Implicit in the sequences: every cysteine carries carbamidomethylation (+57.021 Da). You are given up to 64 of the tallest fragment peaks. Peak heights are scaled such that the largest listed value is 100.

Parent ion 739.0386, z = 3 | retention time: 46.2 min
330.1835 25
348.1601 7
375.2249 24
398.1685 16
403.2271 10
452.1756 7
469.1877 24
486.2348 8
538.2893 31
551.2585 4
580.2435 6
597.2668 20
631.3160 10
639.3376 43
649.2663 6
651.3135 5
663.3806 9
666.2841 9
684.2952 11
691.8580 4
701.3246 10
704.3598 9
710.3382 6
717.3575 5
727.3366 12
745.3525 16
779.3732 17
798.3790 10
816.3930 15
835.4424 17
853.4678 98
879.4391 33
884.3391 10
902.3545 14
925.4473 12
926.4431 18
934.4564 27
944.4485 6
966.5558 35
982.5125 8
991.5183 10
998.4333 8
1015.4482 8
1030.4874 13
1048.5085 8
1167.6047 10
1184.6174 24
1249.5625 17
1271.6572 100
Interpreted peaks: 330.1835 [b3-H2O]; 375.2249 [y3]; 398.1685 [internal-PADN]; 538.2893 [y4]; 597.2668 [internal-PADNAQ]; 631.3160 [b6]; 639.3376 [y5]; 691.8580 [y11-NH3++]; 717.3575 [a7]; 727.3366 [b7-H2O]; 745.3525 [b7]; 798.3790 [b8-H2O]; 816.3930 [b8]; 853.4678 [y7]; 925.4473 [y16-H2O++]; 926.4431 [b9-H2O]; 934.4564 [y16++]; 944.4485 [b9]; 966.5558 [y8]; 1167.6047 [y9-NH3]; 1184.6174 [y9]; 1249.5625 [b11]; 1271.6572 [y10]
Candidate sequences: {"FSLPADNAQSW[+31.9898]LLTTYLDK": "90%"}
Calculated monoisotopic mass: 2214.0845 Da; Explained intensity: 68%; Backbone bonds with an ion: 11 of 18; Measured neutral mass: 2214.094 Da

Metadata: The sample was prepared from Arabidopsis thaliana. Experimental condition: strain: Col-0; time: 2.5 weeks growth; medium: soil, 16 hour photoperiod. Digested with trypsin. The mass spectrometer was Q Exactive.